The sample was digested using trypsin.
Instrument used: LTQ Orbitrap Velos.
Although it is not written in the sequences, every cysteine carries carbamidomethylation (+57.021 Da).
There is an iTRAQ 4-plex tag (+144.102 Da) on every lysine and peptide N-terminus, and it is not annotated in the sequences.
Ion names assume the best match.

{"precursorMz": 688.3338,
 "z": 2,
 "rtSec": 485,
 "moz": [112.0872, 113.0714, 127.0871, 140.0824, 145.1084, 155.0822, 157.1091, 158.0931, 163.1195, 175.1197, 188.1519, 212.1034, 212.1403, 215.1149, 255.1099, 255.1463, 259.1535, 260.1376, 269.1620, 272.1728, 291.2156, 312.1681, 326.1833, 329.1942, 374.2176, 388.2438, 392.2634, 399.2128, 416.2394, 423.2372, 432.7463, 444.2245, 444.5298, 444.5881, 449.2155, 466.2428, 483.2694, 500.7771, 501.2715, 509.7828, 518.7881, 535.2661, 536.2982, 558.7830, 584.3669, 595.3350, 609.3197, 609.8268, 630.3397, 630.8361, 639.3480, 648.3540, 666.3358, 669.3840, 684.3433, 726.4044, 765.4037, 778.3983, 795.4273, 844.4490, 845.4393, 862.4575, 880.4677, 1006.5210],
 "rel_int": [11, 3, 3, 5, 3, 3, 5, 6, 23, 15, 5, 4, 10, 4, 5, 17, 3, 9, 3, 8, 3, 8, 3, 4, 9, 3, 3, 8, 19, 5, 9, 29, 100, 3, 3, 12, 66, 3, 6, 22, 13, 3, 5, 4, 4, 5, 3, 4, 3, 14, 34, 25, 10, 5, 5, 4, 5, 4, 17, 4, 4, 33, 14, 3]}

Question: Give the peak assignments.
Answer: [(175.1197, "y1"), (272.1728, "y2"), (329.1942, "y3"), (483.2694, "y5"), (260.1376, "b1"), (416.2394, "b2"), (669.3840, "b5"), (726.4044, "b6"), (157.1091, "y1-H2O"), (158.0931, "y1-NH3"), (255.1463, "y2-NH3"), (312.1681, "y3-NH3"), (466.2428, "y5-NH3"), (666.3358, "y8-H3PO4"), (765.4037, "y9-H3PO4"), (862.4575, "y10-H3PO4"), (509.7828, "y11-H3PO4^2"), (399.2128, "b2-NH3"), (595.3350, "b4-NH3"), (795.4273, "b7-H3PO4"), (1006.5210, "b10-H3PO4"), (388.2438, "a2"), (639.3480, "parent-H3PO4^2"), (127.0871, "internal-PG-CO"), (155.0822, "internal-PG"), (212.1034, "internal-PGG"), (112.0872, "Imm-R-NH3"), (145.1084, "cleaved tag")]

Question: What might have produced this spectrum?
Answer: {"DRPVGGS(ph)PGGPR": "99%"}

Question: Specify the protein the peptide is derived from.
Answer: E3 ubiquitin-protein ligase ZNRF2 (ZNRF2, Q8NHG8), residues 129 to 140.

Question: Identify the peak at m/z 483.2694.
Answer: That peak, m/z 483.2694, is y5: the last 5 residues (PGGPR), charge 1+.